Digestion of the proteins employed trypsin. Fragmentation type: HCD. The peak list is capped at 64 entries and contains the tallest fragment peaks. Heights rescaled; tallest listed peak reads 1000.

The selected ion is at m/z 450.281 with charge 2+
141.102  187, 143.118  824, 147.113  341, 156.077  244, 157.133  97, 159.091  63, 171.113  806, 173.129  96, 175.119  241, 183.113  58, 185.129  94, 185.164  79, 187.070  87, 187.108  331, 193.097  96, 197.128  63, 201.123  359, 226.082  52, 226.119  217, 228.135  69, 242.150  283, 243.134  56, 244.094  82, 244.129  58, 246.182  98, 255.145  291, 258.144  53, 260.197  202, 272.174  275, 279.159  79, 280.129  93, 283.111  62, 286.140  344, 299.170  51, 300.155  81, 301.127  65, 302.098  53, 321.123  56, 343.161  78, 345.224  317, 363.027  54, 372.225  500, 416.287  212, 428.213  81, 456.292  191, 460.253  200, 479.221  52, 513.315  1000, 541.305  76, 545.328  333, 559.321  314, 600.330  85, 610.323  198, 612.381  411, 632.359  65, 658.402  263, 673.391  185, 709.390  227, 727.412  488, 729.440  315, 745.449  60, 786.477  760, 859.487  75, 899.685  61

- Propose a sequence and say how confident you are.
  1. LGAIEGIVK: near certain

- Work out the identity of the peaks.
  143.118 (a2), 147.113 (y1), 171.113 (b2), 242.150 (b3), 246.182 (y2), 300.155 (internal IEG), 416.287 (y4), 541.305 (b6), 545.328 (y5), 786.477 (y8)
Probably co-isolated: GIDVGAIPR (2+, m/z 449.26): 175.119 (y1), 272.174 (y2), 286.140 (b3), 456.292 (y4), 513.315 (y5), 612.381 (y6), 727.412 (y7)